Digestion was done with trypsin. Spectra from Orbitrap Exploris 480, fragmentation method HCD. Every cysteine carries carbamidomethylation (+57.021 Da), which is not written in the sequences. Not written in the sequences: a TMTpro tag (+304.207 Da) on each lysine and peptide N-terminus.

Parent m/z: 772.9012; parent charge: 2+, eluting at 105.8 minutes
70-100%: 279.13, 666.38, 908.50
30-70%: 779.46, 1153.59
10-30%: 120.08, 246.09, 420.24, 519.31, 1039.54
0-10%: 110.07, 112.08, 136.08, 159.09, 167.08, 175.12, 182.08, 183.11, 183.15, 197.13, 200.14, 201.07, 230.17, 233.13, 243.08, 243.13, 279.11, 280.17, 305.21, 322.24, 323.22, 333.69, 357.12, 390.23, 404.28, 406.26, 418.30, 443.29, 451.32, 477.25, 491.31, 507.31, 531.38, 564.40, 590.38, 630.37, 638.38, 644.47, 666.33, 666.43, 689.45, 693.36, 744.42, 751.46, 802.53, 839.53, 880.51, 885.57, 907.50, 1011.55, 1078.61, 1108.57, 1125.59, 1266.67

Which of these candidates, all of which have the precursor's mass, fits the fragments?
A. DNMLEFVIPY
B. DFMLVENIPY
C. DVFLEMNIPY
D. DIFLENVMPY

DVFLEMNIPY, candidate C. Matched fragment ions of the b and y series: 5 for A, 6 for B, 10 for C and 4 for D.

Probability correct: 99%
Fragment assignments: imm F at 120.08 | imm Y at 136.08 | y1 at 182.08 | internal LE at 243.13 | internal MN at 246.09 | y2 at 279.13 | tag ion at 305.21 | b1 at 420.24 | a2 at 491.31 | b2 at 519.31 | a3 at 638.38 | b3 at 666.38 | a4 at 751.46 | b4 at 779.46 | a5 at 880.51 | b5 at 908.50 | a6 at 1011.55 | b6 at 1039.54 | a7 at 1125.59 | b7 at 1153.59 | b8 at 1266.67